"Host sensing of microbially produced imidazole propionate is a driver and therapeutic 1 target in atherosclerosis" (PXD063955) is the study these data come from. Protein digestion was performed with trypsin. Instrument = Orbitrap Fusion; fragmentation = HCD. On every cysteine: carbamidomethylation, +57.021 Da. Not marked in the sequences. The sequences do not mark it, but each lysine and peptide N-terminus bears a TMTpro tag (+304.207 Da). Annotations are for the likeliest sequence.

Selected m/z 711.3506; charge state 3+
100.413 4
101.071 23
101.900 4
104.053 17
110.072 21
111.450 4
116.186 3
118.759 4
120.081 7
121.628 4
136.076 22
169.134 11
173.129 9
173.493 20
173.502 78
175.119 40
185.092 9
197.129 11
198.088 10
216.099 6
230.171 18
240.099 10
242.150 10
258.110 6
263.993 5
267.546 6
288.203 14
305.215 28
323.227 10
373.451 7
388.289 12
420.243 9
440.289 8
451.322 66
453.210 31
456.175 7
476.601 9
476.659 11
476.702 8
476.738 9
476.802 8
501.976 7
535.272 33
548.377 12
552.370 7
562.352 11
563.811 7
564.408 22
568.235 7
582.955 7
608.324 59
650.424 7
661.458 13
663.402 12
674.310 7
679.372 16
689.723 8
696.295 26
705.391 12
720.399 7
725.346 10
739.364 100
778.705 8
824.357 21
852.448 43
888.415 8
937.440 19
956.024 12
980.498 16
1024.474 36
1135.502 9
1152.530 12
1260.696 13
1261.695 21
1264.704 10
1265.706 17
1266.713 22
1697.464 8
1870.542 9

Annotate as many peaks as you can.
* 101.071 = Q immonium
* 104.053 = M immonium
* 136.076 = Y immonium
* 175.119 = y1+
* 305.215 = intact tag
* 453.210 = y3+
* 568.235 = y4+
* 608.324 = b3+
* 696.295 = y5+
* 739.364 = b4+
* 824.357 = y6+
* 852.448 = b5+
* 937.440 = y7+
* 980.498 = b6+
* 1024.474 = y8+
* 1135.502 = y9-NH3+
* 1152.530 = y9+

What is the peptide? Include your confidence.
1) SSEMLQQSLQQDYDR	0.90

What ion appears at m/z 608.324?
What appears at m/z 608.324 is b3+, namely the first 3 residues (SSE), charge 1+.

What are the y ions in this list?
y1, y3, y4, y5, y6, y7, y8 and y9.

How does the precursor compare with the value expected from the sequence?
The calculated m/z is 711.3465, so the error is +5.8 ppm.

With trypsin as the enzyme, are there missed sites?
None were missed.